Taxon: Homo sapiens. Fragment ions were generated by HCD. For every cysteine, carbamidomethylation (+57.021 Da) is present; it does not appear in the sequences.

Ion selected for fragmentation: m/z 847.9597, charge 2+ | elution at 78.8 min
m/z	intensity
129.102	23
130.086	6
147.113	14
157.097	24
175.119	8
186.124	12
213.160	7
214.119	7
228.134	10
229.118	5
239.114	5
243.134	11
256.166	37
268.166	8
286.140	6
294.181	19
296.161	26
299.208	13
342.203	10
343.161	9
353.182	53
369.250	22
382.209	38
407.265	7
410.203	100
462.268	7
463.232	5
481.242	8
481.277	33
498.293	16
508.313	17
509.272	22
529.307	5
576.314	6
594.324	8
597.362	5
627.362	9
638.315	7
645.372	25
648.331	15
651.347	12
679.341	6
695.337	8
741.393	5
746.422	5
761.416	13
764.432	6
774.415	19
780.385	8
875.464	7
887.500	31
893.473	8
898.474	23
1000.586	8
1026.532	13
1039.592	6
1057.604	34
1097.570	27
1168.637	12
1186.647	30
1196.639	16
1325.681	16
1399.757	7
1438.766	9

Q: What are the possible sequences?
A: [-17.0265]-QALGGVEGILEHTLFK
Probability correct: 0.99

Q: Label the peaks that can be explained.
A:
* 410.203 = b5
* 353.182 = b4
* 382.209 = a5
* 1057.604 = y9
* 481.277 = a6
* 887.500 = y7
* 1186.647 = y10
* 296.161 = b3
* 645.372 = y5
* 157.097 = int(GV)
* 129.102 = y1-H2O
* 509.272 = b6
* 774.415 = y6
* 294.181 = y2
* 508.313 = y4
* 147.113 = y1
* 1168.637 = y10-H2O
* 243.134 = int(LE)
* 228.134 = int(LGG)
* 343.161 = int(GGVE)
* 627.362 = y5-H2O
* 268.166 = a3
* 481.242 = int(LEHT)
* 695.337 = b8
* 1000.586 = y8
* 407.265 = y3
* 638.315 = b7
* 1399.757 = y13
* 214.119 = int(GGV)
* 130.086 = y1-NH3
* 286.140 = int(GVE)
* 1039.592 = y9-H2O
* 229.118 = int(VE)
* 239.114 = int(HT)
* 529.307 = y9^2

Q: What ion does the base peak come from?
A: m/z 410.203 is b5: the first 5 residues (QALGG), charge 1+.

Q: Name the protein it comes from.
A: Pre-mRNA-processing-splicing factor 8 (PRPF8, Q6P2Q9), residues 1476 to 1491.

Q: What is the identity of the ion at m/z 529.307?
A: m/z 529.307 is due to y9^2, that is, the last 9 residues (GILEHTLFK), charge 2+.